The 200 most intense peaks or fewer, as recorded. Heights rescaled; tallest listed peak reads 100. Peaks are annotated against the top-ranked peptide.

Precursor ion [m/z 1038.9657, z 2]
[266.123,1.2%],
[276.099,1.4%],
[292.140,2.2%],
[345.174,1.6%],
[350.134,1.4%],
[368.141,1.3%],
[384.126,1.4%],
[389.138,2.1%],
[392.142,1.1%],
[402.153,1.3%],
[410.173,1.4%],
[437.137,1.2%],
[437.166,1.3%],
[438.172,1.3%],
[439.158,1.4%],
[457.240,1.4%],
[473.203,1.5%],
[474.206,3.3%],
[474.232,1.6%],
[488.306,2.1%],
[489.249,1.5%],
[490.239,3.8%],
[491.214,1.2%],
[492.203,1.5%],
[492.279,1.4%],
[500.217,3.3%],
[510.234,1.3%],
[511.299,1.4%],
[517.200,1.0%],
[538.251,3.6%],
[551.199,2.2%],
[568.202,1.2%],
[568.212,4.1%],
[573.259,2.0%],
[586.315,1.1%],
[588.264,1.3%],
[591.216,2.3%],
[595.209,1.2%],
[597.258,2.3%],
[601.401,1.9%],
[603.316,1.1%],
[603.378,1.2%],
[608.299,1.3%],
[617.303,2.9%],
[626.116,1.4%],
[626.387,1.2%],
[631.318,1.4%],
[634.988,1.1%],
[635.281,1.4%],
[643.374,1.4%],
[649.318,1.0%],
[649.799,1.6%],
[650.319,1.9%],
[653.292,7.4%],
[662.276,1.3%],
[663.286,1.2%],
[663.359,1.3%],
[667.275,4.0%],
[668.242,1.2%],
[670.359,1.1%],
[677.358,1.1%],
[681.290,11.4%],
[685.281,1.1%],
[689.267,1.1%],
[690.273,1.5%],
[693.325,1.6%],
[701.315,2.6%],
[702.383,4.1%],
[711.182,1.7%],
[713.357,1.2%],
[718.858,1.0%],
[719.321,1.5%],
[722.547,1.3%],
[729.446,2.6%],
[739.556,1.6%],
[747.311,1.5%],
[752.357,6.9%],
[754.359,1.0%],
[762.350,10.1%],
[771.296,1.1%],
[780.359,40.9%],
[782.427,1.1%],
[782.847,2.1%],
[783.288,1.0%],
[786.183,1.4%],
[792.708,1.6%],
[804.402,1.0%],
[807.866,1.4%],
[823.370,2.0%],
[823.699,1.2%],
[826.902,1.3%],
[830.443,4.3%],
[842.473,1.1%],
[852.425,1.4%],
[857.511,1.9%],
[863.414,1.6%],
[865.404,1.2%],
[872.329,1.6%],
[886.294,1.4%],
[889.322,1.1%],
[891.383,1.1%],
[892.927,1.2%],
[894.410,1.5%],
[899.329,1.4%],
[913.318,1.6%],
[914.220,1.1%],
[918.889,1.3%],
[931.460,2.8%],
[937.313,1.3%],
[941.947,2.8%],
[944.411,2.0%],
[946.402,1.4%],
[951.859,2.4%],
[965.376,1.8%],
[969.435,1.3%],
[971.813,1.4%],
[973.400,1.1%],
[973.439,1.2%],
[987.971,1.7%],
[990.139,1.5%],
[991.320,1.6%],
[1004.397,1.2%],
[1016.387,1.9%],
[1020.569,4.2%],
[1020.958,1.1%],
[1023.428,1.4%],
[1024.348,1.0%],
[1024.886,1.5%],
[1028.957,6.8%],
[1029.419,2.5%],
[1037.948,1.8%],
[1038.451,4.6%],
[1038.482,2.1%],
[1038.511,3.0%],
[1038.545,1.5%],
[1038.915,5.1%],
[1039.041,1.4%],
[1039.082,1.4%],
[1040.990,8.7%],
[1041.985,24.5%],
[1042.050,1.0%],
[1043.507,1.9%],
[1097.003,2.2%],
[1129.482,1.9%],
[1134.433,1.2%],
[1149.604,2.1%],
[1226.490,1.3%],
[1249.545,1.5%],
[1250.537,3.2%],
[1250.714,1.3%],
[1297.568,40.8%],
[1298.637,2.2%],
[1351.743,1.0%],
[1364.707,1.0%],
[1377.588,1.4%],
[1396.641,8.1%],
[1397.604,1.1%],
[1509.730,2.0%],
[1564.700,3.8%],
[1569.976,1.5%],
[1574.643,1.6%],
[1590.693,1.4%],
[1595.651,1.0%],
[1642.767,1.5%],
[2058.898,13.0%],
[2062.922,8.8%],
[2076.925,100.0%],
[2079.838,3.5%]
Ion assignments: 2076.925 is parent; 780.359 is b(7); 1297.568 is y(12); 681.290 is b(6); 762.350 is b(7)-H2O; 1396.641 is y(13); 568.212 is b(5); 538.251 is y(4); 701.315 is y(5); 944.411 is y(8); 1509.730 is y(14); 1129.482 is y(10); 350.134 is b(3); 437.166 is b(4); 892.927 is y(17)²⁺
Leading candidate: YEGSMIVPAGQGADYEDFK
How sure: 0.90
Lower-ranked matches: none in contention
Modified residues: none; Molecular formula: C92H133N21O32S; Precursor mass error: +1.1 ppm; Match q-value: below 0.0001; Observed mass: 2075.917 Da

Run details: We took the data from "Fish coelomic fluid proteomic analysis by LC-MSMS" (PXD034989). Proteolysis: trypsin. The instrument used was timsTOF Pro.